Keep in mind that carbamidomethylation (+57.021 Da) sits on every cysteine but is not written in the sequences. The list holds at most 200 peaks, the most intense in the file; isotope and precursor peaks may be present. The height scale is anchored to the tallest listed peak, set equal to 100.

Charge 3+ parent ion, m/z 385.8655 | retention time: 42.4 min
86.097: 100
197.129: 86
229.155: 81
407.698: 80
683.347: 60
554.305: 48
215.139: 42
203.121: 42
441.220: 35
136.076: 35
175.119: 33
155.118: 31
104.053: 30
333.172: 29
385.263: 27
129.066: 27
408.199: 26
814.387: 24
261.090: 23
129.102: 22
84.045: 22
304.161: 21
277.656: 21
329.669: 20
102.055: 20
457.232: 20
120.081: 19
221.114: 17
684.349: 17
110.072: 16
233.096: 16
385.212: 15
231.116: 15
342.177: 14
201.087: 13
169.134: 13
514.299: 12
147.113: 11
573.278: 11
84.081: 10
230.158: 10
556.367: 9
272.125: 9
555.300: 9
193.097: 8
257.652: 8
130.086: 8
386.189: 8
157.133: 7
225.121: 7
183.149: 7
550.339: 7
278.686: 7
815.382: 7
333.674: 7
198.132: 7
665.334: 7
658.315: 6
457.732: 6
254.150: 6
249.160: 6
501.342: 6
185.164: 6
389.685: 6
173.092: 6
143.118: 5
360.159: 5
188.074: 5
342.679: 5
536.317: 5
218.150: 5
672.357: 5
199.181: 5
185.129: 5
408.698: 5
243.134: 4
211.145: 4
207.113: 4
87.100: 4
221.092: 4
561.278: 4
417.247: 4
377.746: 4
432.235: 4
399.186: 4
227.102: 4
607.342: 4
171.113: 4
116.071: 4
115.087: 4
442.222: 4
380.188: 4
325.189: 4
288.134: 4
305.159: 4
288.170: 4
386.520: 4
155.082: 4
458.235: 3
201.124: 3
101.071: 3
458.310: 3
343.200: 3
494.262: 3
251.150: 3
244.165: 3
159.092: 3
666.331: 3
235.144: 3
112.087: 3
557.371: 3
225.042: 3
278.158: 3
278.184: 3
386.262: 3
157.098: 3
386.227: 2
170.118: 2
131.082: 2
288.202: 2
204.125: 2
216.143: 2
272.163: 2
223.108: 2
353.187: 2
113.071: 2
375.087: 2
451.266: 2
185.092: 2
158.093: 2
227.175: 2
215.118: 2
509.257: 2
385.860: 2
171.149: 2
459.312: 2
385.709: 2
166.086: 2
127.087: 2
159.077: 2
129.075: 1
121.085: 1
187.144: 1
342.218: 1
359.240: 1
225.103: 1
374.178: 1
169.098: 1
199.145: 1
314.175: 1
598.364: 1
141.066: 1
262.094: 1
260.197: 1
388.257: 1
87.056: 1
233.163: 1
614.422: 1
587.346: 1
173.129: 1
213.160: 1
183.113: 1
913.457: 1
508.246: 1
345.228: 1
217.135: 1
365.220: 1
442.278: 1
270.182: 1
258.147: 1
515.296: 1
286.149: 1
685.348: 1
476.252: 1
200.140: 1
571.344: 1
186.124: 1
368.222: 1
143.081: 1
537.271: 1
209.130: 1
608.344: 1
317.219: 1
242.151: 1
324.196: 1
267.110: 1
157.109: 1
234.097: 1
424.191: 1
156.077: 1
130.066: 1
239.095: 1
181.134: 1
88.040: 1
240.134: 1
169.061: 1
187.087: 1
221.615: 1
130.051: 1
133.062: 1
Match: EIVMELHER 0.99
PTMs: none; Calculated mass: 1154.5754 Da; Precursor error: -0.6 ppm; Bonds covered: 7 of 8; Stretches of unproven order: E1-I2
Assigned peaks: 84.045 (immonium E-H2O), 86.097 (immonium L/I), 87.100 (immonium L/I 13C), 102.055 (a1), 104.053 (immonium M), 110.072 (immonium H), 112.087 (immonium R-NH3), 157.109 (y1-H2O), 158.093 (y1-NH3), 175.119 (y1), 185.164 (internal IV-CO), 203.121 (internal VM-CO), 204.125 (internal VM-CO 13C), 213.160 (internal IV), 215.139 (a2), 216.143 (a2 13C), 221.114 (y3^2), 221.615 (y3^2 13C), 225.121 (b2-H2O), 231.116 (internal VM), 233.096 (internal ME-CO), 234.097 (internal ME-CO 13C), 243.134 (b2), 251.150 (internal LH), 261.090 (internal ME), 262.094 (internal ME 13C), 267.110 (internal HE), 277.656 (y4^2), 278.158 (y4^2 13C), 286.149 (y2-H2O), 304.161 (y2), 305.159 (y7^3), 324.196 (b3-H2O), 333.172 (y5-H2O^2), 333.674 (y5-H2O^2 13C), 342.177 (y5^2), 342.679 (y5^2 13C), 360.159 (internal VME), 380.188 (precursor-NH3^3), 399.186 (y6-NH3^2), 407.698 (y6^2), 408.199 (y6^2 13C), 408.698 (y6^2 13C2), 424.191 (y3-NH3), 441.220 (y3), 442.222 (y3 13C), 457.232 (y7^2), 457.732 (y7^2 13C), 458.235 (y7^2 13C2), 554.305 (y4), 665.334 (y5-H2O), 683.347 (y5), 684.349 (y5 13C), 685.348 (y5 13C2), 814.387 (y6), 913.457 (y7)

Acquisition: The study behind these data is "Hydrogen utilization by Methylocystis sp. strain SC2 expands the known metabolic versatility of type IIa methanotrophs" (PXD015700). Taxonomy: Methylocystis hydrogenophila. The study tests whether the type IIa methanotroph Methylocystis sp. strain SC2 can use hydrogen together with methane to raise biomass and protein yield. Cultures were grown at different CH4/O2 ratios with or without added H2, and their proteomes were compared by label-free proteomics. The peptides come from proteins digested with trypsin. Recorded on Q Exactive.